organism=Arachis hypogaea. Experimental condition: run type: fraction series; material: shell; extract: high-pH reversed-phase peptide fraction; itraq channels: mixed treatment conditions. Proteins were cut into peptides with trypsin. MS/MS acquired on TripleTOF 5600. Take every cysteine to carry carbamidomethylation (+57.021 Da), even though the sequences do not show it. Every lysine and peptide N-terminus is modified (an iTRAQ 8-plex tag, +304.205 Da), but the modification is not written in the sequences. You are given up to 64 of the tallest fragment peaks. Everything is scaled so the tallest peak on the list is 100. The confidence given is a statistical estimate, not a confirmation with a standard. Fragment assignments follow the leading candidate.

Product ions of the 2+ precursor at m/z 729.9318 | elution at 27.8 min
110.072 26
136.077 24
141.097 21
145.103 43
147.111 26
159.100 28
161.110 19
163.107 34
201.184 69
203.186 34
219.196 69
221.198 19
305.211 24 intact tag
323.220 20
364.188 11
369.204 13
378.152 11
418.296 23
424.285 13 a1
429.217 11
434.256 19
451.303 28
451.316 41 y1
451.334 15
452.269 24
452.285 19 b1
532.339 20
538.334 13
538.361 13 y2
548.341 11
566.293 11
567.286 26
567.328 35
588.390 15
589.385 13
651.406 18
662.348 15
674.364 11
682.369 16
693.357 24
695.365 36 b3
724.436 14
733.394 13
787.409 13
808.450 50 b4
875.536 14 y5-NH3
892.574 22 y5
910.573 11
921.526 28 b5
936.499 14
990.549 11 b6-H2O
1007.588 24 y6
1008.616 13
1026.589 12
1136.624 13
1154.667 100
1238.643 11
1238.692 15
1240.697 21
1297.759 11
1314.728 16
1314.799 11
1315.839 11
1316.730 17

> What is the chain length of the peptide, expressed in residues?
7 residues.

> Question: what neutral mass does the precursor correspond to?
1457.849 Da, calculated as (m/z − 1.00728) × 2.

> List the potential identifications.
FDQLLSK
Match confidence: probable

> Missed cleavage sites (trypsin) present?
Missed sites: 0.

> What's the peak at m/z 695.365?
You are looking at b3 at m/z 695.365, which corresponds to the first 3 residues (FDQ), charge 1+.

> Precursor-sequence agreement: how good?
Calculated m/z: 729.9424; error: -14.6 ppm.